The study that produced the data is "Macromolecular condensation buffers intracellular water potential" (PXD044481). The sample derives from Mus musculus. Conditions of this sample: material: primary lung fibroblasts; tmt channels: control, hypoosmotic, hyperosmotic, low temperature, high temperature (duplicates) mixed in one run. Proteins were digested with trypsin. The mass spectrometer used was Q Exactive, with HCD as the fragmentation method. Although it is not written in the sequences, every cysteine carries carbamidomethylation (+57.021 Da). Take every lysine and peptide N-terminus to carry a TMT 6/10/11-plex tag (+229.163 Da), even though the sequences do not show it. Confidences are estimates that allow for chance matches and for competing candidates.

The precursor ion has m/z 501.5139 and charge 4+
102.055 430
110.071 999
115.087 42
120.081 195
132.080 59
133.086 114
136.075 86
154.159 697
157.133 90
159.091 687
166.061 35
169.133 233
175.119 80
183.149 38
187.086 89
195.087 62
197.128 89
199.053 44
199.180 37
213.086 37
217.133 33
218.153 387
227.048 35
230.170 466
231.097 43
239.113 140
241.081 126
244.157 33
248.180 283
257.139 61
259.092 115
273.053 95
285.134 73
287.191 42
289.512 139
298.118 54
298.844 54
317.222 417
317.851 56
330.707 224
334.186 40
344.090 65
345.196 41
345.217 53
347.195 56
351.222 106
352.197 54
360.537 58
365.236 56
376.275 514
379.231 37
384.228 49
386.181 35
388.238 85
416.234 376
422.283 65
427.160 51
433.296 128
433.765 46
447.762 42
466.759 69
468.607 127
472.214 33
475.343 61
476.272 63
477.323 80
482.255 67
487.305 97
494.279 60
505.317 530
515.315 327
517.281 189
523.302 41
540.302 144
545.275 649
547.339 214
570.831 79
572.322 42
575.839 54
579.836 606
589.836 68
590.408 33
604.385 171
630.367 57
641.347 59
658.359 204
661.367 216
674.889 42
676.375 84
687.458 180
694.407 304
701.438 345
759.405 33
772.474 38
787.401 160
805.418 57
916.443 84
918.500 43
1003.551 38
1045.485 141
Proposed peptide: GEELEEEWAPVEK (0.99)
Modifications: only the fixed ones | Molecular formula: C84[13C]8H141N17[15N]2O30 | Error: -1.8 ppm | Share of listed intensity explained: 37% | Protein: Adipocyte enhancer-binding protein 1 (Aebp1, Q640N1) | Position in protein: 361-373 | Observed mass: 2002.026 Da | Order not shown by the fragments: none
Peak labels: 159.091 [imm W] | 545.275 [b3] | 505.317 [y2] | 376.275 [y1] | 230.170 [tag ion] | 102.055 [imm E] | 416.234 [b2] | 701.438 [y4] | 658.359 [b4] | 517.281 [a3] | 604.385 [y3] | 787.401 [b5] | 1045.485 [b7] | 351.222 [y4^2] | 487.305 [y2-18] | 388.238 [a2] | 916.443 [b6] | 630.367 [a4] | 287.191 [b1] | 772.474 [y5] | 244.157 [y2-18^2] | 759.405 [a5]